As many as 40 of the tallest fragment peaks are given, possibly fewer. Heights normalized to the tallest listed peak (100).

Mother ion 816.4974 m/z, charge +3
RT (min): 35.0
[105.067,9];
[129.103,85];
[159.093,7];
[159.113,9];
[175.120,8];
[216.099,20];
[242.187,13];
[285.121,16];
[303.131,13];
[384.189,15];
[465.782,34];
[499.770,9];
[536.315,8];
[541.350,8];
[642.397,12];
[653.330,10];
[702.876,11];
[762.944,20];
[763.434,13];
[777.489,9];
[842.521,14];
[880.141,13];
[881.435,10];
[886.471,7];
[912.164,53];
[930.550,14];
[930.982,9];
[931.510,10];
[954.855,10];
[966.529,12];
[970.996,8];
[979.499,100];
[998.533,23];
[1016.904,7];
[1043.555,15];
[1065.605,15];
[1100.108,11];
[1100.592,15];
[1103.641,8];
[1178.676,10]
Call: LKSVGILPKELAENLSITGPVLR
Posterior probability: 0.60
Alternatives: something else (0.40)
Measured neutral mass: 2446.470 Da
Matched peaks: y1 at 175.120, b2 at 242.187, y5 at 541.350, y6 at 642.397, y8 at 842.521, y21²⁺ at 1103.641

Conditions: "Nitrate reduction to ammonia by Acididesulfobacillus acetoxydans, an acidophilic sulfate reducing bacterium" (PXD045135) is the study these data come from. The sample material stems from Acididesulfobacillus acetoxydans. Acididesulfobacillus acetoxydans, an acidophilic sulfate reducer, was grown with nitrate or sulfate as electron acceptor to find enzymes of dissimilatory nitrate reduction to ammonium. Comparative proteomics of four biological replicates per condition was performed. Conditions of this sample: strain: DSM 29876; material: cells; medium: anoxic basal medium with glycerol and yeast extract; time: mid-exponential phase; treatment: sulfate as electron acceptor (20 mM sulfate). Digested with trypsin. The peptide ions were fragmented by HCD; the mass spectrometer was Orbitrap Exploris 480.